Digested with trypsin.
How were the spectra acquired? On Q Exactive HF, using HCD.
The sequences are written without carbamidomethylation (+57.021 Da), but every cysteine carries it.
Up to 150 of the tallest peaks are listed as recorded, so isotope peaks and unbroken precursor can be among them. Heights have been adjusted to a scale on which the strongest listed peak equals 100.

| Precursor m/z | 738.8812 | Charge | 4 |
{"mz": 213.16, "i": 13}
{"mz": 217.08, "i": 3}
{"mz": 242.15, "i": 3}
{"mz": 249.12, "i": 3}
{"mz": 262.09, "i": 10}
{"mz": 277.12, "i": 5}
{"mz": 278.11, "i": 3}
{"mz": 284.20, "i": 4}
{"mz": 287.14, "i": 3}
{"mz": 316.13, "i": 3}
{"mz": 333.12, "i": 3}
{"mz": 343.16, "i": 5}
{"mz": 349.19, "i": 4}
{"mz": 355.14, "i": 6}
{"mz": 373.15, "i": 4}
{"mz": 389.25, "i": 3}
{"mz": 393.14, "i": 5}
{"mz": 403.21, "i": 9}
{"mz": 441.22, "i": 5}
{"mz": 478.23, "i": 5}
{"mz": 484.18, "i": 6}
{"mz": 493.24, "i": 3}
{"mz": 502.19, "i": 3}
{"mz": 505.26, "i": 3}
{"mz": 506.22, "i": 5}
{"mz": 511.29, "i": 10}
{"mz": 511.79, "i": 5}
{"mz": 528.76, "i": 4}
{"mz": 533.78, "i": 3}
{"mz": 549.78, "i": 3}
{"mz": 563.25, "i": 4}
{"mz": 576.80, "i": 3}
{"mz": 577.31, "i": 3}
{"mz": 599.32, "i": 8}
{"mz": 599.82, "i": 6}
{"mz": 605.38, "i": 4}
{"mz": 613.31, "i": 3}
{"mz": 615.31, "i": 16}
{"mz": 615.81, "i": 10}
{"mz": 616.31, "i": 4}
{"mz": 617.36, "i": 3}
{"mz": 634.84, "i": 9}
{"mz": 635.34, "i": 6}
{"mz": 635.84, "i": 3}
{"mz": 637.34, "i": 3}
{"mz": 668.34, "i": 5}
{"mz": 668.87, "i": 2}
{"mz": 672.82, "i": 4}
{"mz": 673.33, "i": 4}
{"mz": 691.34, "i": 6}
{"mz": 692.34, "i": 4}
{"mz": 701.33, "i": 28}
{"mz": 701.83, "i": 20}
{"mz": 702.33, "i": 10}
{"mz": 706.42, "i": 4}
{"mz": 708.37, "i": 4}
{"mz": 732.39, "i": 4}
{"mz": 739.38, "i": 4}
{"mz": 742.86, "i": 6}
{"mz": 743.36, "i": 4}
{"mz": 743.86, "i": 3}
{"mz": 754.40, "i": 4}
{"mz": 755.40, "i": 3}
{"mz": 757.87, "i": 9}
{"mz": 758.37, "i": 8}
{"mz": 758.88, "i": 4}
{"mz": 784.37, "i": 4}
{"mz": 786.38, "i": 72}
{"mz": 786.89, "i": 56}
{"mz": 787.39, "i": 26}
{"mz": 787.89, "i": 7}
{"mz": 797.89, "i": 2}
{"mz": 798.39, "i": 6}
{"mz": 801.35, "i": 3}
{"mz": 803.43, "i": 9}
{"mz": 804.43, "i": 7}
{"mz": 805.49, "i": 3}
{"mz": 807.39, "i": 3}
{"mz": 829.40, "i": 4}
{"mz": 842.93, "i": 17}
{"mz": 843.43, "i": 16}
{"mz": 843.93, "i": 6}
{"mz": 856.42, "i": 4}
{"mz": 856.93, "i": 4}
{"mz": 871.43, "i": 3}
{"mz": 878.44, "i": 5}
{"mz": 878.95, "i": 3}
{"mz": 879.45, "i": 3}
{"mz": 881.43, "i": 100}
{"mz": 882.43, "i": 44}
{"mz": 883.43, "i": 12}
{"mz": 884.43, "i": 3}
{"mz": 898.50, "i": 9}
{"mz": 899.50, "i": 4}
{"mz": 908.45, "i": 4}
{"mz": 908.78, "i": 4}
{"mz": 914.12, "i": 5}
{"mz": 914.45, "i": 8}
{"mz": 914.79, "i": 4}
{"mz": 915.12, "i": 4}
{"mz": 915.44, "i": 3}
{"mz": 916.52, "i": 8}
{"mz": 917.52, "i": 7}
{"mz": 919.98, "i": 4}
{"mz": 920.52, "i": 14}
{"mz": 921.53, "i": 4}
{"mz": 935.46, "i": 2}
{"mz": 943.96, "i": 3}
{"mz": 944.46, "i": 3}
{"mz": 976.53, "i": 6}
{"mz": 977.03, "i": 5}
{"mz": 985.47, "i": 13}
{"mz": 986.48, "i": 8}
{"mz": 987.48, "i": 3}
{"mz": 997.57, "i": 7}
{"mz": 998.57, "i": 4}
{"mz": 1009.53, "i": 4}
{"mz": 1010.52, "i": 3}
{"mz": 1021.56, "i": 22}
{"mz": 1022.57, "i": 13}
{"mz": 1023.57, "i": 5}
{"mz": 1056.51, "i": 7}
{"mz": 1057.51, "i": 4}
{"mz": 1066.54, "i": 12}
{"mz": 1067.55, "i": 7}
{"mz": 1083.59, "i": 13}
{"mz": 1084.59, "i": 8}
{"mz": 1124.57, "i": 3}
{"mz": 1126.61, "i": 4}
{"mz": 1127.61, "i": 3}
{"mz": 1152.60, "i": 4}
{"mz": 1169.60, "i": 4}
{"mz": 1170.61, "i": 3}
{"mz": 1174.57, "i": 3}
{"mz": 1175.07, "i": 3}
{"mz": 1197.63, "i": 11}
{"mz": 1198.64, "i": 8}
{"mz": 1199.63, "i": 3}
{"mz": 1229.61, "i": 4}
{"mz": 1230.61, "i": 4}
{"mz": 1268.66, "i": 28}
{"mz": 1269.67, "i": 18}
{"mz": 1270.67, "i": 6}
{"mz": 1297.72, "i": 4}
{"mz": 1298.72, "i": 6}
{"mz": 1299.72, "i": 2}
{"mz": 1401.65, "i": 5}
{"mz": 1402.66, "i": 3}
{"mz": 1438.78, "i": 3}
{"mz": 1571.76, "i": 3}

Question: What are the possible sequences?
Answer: VIAALHTVDYNAIGLGDYGKPGNYFQR
ID confidence: 99%
Alternative assignments: none close

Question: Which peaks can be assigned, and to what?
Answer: 613.31: y4; 784.37: y6; 881.43: y7; 441.22: y7²⁺; 1009.53: y8; 505.26: y8²⁺; 1066.54: y9; 533.78: y9²⁺; 1229.61: y10; 615.31: y10²⁺; 672.82: y11²⁺; 1401.65: y12; 701.33: y12²⁺; 757.87: y13²⁺; 1571.76: y14; 786.38: y14²⁺; 842.93: y15²⁺; 878.44: y16²⁺; 935.46: y17²⁺; 1174.57: y21²⁺; 914.12: y25³⁺; 213.16: b2; 284.20: b3; 605.38: b6; 706.42: b7; 805.49: b8; 920.52: b9; 1083.59: b10; 1197.63: b11; 599.32: b11²⁺; 1268.66: b12; 634.84: b12²⁺; 1438.78: b14; 242.15: internal-AIG; 278.11: internal-YN; 343.16: internal-GLGD; 349.19: internal-YGK; 393.14: internal-DYN; 599.82: b11²⁺ isotope; 615.81: y10²⁺ isotope; 616.31: y10²⁺ 2nd isotope; 635.34: b12²⁺ isotope; 635.84: b12²⁺ 2nd isotope; 701.83: y12²⁺ isotope; 702.33: y12²⁺ 2nd isotope; 758.37: y13²⁺ isotope; 758.88: y13²⁺ 2nd isotope; 786.89: y14²⁺ isotope; 787.39: y14²⁺ 2nd isotope; 787.89: y14²⁺ 3rd isotope; 843.43: y15²⁺ isotope; 843.93: y15²⁺ 2nd isotope; 878.95: y16²⁺ isotope; 879.45: y16²⁺ 2nd isotope; 882.43: y7 isotope; 883.43: y7 2nd isotope; 884.43: y7 3rd isotope; 914.45: y25³⁺ isotope; 921.53: b9 isotope; 1067.55: y9 isotope; 1084.59: b10 isotope; 1175.07: y21²⁺ isotope; 1198.64: b11 isotope; 1199.63: b11 2nd isotope; 1230.61: y10 isotope; 1269.67: b12 isotope; 1270.67: b12 2nd isotope; 1402.66: y12 isotope

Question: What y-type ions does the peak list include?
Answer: y4, y6, y7, y8, y9, y10, y11, y12, y13, y14, y15, y16, y17, y21 and y25.